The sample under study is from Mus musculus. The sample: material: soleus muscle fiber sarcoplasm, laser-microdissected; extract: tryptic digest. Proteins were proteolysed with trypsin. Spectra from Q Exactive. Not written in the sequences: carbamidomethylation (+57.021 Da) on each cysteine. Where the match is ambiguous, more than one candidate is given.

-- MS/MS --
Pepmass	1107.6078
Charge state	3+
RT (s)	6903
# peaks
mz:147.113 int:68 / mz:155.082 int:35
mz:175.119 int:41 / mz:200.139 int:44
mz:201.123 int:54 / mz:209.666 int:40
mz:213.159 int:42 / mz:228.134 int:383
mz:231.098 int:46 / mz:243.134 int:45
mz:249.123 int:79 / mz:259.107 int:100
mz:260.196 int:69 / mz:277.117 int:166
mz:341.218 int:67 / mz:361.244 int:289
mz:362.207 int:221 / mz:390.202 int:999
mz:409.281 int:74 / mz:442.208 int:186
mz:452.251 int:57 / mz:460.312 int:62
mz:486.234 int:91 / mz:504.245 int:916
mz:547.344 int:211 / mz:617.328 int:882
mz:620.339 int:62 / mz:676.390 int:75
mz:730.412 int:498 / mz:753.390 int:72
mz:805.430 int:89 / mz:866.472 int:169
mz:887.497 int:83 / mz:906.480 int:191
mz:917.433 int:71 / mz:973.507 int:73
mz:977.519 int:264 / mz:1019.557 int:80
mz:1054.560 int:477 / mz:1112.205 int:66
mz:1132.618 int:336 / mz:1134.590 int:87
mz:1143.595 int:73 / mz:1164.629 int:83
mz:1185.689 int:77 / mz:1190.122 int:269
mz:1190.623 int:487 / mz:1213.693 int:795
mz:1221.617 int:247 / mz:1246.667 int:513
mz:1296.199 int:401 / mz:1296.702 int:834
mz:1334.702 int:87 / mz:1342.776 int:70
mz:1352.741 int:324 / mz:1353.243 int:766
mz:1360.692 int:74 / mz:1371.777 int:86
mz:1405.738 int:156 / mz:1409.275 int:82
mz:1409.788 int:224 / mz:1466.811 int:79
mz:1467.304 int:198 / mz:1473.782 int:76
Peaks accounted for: 390.202 [b3], 504.245 [b4], 617.328 [b5], 1296.702 [y25++ isotope], 1213.693 [b10], 1353.243 [y26++ isotope], 1246.667 [y24++], 730.412 [b6], 1190.623 [y23++ isotope], 1054.560 [y21++], 1296.199 [y25++], 228.134 [IN internal], 1132.618 [y22++], 1352.741 [y26++], 361.244 [y3], 1190.122 [y23++], 977.519 [y19++], 1221.617 [y11], 1409.788 [y27++ isotope], 362.207 [a3], 547.344 [y5], 906.480 [y8], 277.117 [b2], 1405.738 [y13], 259.107 [b2-H2O], 486.234 [b4-H2O], 805.430 [y7], 1134.590 [y10], 1334.702 [y12], 1409.275 [y27++], 1019.557 [y9], 249.123 [a2], 676.390 [y6], 260.196 [y2], 147.113 [y1], 341.218 [INI internal], 460.312 [y4], 452.251 [PTGPV internal], 201.123 [IS internal], 231.098 [TE internal], 200.139 [IN-CO internal], 213.159 [IV internal], 155.082 [PG internal]
Peptide: [Formyl]-TFINIIVLDRPGPPTGPVAISDITEESVTLK
Confidence in the match: 85%
Mods: formylation on the N-terminus | Precursor error: +3.0 ppm | Share of listed intensity explained: 87% | Bonds covered: 23 of 30 | Taxon: Mus musculus | Observed mass: 3319.802 Da | Residues the ladder does not order: T1-F2, P11-G12, P13-V18